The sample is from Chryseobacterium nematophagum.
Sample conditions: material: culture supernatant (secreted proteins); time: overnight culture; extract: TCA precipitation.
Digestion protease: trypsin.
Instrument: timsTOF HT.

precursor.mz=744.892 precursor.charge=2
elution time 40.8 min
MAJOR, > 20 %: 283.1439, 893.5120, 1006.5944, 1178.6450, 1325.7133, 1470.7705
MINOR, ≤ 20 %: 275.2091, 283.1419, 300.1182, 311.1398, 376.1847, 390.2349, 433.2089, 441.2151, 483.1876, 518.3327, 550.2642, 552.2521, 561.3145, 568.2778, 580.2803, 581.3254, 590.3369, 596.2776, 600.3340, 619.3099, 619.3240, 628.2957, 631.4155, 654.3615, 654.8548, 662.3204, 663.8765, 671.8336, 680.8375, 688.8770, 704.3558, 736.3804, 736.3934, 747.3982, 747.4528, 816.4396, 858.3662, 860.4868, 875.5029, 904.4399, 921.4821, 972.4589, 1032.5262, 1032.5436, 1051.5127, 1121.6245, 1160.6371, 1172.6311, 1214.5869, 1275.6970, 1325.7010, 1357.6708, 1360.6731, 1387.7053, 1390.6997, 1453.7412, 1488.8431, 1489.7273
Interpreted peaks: y2 at 275.2091, a2 at 283.1439, b2 at 311.1398, internal DLF at 376.1847, y3 at 390.2349, internal FGDL at 433.2089, b4 at 483.1876, y4 at 518.3327, y9^2 at 561.3145, a5 at 568.2778, b5 at 596.2776, y5 at 631.4155, y11-H2O^2 at 654.3615, y11-NH3^2 at 654.8548, b11^2 at 671.8336, parent-NH3^2 at 736.3804, b7 at 858.3662, y7-H2O at 875.5029, y7 at 893.5120, y8 at 1006.5944, y9 at 1121.6245, y10-H2O at 1160.6371, y10 at 1178.6450, b10 at 1214.5869, y11 at 1325.7133
Top candidate: YFGDLFDLKDKK
Match confidence: high, 99%
Modifications: none; Monoisotopic mass: 1487.7660 Da; Matched intensity: 62%; Bond coverage: 10 of 11; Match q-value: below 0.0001; Neutral mass: 1487.769 Da